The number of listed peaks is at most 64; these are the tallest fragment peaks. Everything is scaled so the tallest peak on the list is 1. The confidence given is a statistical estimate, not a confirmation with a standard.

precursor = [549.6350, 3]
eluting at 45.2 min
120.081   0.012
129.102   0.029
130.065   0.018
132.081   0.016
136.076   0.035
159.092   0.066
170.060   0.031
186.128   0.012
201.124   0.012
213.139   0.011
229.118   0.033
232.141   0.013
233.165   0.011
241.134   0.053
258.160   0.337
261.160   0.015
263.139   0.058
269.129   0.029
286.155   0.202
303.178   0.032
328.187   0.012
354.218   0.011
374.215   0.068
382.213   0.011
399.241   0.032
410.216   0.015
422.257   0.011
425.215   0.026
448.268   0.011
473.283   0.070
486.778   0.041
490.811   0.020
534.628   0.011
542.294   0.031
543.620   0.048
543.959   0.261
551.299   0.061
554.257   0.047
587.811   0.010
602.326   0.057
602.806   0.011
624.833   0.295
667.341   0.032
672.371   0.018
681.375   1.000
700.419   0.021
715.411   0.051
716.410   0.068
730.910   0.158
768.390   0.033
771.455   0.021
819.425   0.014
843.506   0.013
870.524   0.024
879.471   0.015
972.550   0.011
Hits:
* WVLFEEKLEVAAGR | 99%
Mods: none; Formula: C77H119N19O21; Calculated monoisotopic mass: 1645.8828 Da; Precursor mass error: +0.2 ppm; Backbone bonds with an ion: 12 of 13; Observed mass: 1645.883 Da; Order not shown by the fragments: G13-R14
What each peak is:
| m/z | ion |
|---|---|
| 232.141 | y(2)+ |
| 303.178 | y(3)+ |
| 374.215 | y(4)+ |
| 473.283 | y(5)+ |
| 602.326 | y(6)+ |
| 715.411 | y(7)+ |
| 843.506 | y(8)+ |
| 422.257 | y(8)++ |
| 972.550 | y(9)+ |
| 486.778 | y(9)++ |
| 551.299 | y(10)++ |
| 624.833 | y(11)++ |
| 681.375 | y(12)++ |
| 730.910 | y(13)++ |
| 286.155 | b(2)+ |
| 399.241 | b(3)+ |
| 587.811 | b(9)++ |
| 542.294 | y(10)-H2O++ |
| 672.371 | y(12)-H2O++ |
| 258.160 | a(2)+ |
| 543.959 | precursor-NH3+++ |
| 201.124 | int. EV-CO |
| 229.118 | int. EV |
| 233.165 | int. LF-CO |
| 261.160 | int. LF |
| 120.081 | imm F |
| 159.092 | imm W |

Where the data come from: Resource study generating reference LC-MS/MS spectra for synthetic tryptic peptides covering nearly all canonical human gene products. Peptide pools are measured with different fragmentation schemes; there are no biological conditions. Sample conditions: run type: standard. Tandem mass spectra were obtained by HCD. No biological sample was used; the peptides were synthesised.